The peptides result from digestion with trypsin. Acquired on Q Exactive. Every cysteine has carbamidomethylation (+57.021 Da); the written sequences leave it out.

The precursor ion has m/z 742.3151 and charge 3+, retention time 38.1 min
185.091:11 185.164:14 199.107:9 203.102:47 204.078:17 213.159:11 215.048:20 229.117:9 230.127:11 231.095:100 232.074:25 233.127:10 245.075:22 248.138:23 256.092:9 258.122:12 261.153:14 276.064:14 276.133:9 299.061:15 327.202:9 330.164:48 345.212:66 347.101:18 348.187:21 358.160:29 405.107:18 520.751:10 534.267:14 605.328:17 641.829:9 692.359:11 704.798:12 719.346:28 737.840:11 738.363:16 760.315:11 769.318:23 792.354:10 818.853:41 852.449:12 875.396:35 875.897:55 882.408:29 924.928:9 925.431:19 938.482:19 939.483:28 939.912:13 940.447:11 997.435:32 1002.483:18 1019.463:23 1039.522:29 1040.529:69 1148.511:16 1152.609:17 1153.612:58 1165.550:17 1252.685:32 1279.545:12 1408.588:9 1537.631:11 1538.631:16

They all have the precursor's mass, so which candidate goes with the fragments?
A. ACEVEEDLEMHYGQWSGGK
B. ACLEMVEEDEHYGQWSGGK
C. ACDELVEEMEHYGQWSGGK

ACDELVEEMEHYGQWSGGK, option C.

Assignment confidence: 0.99
Peak identities:
y15²⁺ M+1: 875.897
y14²⁺: 818.853
y15²⁺: 875.396
y17²⁺: 997.435
y8: 882.408
DEL internal: 358.160
y7: 719.346
b2: 232.074
y9: 1019.463
y13²⁺: 769.318
y4: 348.187
b3: 347.101
CDE internal: 405.107
a2: 204.078
y13 M+1: 1538.631
y10: 1148.511
y3: 261.153
y5: 534.267
y16²⁺: 939.912
y12²⁺: 704.798
y11: 1279.545
y13: 1537.631
y13-H2O²⁺: 760.315
y12: 1408.588
Probable co-eluting peptide: TEVLTSLYEEAVK, charge 2, m/z 741.39; its peaks: b2 231.095, b3 330.164, y6 738.363, y8 938.482, y9 1039.522, y10 1152.609, b10 1165.550